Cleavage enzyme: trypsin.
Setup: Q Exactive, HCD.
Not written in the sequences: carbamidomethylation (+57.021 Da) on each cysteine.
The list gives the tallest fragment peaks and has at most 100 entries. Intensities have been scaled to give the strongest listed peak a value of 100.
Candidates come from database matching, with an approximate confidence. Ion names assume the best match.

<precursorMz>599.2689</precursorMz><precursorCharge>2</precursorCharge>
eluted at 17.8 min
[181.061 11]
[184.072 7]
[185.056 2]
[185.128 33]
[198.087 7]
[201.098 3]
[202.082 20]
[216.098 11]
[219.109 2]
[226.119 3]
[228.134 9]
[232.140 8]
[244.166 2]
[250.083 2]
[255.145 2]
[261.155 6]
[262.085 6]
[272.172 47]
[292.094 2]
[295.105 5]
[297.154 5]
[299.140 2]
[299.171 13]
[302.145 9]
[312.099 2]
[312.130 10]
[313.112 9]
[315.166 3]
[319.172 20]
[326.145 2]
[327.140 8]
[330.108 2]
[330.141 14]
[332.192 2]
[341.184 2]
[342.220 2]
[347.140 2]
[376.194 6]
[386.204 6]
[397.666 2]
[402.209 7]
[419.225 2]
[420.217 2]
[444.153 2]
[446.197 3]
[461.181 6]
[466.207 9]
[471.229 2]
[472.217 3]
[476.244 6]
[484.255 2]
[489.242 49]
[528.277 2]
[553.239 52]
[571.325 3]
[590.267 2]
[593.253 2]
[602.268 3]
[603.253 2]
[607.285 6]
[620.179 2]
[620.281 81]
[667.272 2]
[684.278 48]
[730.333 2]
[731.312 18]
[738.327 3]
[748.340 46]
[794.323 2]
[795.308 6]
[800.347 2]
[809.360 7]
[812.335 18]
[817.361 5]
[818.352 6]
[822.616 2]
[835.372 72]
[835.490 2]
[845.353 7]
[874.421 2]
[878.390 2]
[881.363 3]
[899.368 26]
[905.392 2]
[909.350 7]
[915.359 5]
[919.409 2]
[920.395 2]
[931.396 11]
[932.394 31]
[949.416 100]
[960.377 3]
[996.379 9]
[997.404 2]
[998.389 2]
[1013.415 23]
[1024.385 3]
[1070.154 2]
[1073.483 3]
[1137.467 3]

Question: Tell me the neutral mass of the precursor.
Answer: Neutral mass: 1196.523 Da; formula: (m/z − 1.00728) × 2.

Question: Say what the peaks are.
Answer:
232.140,y2 +GR
319.172,y3 +S
466.207,y4 +M[+15.9949]
553.239,y5 +S
684.278,y6 +M
812.335,y7 +Q
899.368,y8 +S
1013.415,y9 +N
185.128,b2 +AI
299.171,b3 +N
386.204,b4 +S
302.145,y3-NH3
402.209,y4-CH4SO
489.242,y5-CH4SO
620.281,y6-CH4SO
748.340,y7-CH4SO
794.323,y7-H2O
795.308,y7-NH3
397.666,y7-H2O++
835.372,y8-CH4SO
881.363,y8-H2O
949.416,y9-CH4SO
996.379,y9-NH3
590.267,precursor-H2O++
292.094,internal-M[+15.9949]SG
297.154,internal-INS-H2O
312.130,internal-NSQ-H2O
315.166,internal-INS
330.141,internal-NSQ
347.140,internal-SQM
461.181,internal-NSQM

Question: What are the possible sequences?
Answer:
1. AINSQMSM[+15.9949]SGR | 0.99
Another precursor seems to contribute: NMQAM[+15.9949]MGSANK [z=2] - y2 261.155, y3 332.192, y4 419.225, y5 476.244, y6 607.285